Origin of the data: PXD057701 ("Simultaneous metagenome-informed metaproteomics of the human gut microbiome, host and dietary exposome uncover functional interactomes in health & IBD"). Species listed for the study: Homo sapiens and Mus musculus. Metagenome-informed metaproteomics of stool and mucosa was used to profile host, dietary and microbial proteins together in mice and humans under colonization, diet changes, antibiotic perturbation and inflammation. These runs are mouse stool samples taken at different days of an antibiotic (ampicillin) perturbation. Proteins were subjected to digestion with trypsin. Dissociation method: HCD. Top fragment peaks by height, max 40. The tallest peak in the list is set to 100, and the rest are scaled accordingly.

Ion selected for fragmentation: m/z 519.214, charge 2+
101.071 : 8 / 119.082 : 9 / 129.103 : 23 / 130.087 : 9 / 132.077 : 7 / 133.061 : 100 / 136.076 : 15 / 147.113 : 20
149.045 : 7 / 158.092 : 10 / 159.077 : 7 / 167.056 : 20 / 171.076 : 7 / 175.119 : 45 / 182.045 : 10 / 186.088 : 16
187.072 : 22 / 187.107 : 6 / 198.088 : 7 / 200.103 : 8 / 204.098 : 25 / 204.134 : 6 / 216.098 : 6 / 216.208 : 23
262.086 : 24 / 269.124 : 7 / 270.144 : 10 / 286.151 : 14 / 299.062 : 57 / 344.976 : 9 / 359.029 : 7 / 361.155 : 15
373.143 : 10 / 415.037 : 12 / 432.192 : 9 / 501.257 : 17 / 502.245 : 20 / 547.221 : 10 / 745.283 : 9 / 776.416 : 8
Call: TC[+57.0215]VADESAAN, 99%
Modified residues: carbamidomethylation on C2; Theoretical neutral mass: 1036.4131 Da; Cleavages seen: 6 of 9; Protein match: Albumin (Alb, P07724); Organism: Mus musculus; Cleavage: one end was not made by the enzyme; Residues the ladder does not order: T1-C2, E6-A8
Matched peaks: 133.061 is y1, 204.098 is y2, 262.086 is b2, 187.072 is y2-17, 186.088 is y2-18, 361.155 is b3, 547.221 is b5, 745.283 is b7-18, 432.192 is b4